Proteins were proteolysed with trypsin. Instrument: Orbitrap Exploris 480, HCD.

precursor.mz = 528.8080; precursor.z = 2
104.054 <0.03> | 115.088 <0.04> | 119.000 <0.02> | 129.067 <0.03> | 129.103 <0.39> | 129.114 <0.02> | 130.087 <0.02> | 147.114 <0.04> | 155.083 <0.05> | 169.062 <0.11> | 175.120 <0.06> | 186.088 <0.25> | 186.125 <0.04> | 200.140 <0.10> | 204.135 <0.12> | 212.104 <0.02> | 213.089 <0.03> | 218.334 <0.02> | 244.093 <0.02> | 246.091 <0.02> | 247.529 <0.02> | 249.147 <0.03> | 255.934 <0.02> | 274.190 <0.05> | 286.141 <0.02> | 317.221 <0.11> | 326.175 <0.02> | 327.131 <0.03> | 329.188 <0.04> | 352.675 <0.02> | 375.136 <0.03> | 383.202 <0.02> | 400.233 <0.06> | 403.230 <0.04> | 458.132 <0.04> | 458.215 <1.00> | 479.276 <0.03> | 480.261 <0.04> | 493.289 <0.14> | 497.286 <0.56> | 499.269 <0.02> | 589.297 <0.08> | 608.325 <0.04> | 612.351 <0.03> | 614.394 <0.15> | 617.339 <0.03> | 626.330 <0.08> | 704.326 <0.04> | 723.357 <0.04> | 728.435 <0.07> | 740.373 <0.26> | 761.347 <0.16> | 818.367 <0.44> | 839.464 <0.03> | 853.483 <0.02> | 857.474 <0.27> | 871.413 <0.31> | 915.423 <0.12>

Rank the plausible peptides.
AKENPTVLGK - 99%

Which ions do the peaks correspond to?
y1-H2O at 129.103; y1-NH3 at 130.087; y1 at 147.114; y2-H2O at 186.125; b2 at 200.140; y2 at 204.135; y3 at 317.221; b3 at 329.188; y9++ at 493.289; y6 at 614.394; b7-NH3 at 723.357; y7 at 728.435; y8-H2O at 839.464; b8 at 853.483; y8 at 857.474

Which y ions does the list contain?
y1, y2, y3, y6, y7, y8 and y9.

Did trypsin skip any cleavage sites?
Yes: after K2 (1 in all).

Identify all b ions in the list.
b2, b3 and b8.